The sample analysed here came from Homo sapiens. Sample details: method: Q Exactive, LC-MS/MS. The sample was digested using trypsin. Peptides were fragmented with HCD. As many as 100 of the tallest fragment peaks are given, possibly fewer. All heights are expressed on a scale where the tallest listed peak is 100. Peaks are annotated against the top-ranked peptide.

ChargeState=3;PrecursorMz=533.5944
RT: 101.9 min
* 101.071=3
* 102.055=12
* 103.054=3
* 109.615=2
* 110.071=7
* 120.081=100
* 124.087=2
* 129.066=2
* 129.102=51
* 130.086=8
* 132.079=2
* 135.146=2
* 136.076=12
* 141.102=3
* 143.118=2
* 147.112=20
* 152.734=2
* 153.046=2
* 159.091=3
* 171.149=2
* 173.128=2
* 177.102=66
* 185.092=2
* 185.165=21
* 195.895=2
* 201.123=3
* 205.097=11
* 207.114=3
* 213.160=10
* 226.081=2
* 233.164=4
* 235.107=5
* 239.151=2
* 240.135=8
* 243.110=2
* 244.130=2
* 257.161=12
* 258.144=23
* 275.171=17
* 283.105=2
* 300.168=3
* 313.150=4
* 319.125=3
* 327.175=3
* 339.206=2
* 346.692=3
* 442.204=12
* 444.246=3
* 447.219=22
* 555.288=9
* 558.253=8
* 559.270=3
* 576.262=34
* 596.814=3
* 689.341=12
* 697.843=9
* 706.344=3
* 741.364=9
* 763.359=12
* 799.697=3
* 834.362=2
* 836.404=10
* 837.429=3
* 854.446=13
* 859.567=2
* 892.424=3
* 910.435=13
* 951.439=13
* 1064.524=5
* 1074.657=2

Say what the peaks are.
immonium Q at 101.071, immonium E at 102.055, immonium F at 120.081, y1-H2O at 129.102, y1-NH3 at 130.086, y1 at 147.112, a2 at 177.102, b2 at 205.097, internal-FS-CO at 207.114, internal-FS at 235.107, internal-DK at 244.130, y2-H2O at 257.161, y2-NH3 at 258.144, y2 at 275.171, internal-SDKL at 444.246, y4 at 447.219, y5-H2O at 558.253, y5 at 576.262, y10++ at 596.814, y6 at 689.341, y12++ at 697.843, b7 at 763.359, b8-H2O at 892.424, b8 at 910.435, y8 at 951.439, y9 at 1064.524

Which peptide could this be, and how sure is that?
GFSDKLDFLEGDQK
Probability correct: 99%
Next best: none found

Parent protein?
Probable rRNA-processing protein EBP2 (EBNA1BP2, Q99848), residues 205 to 218.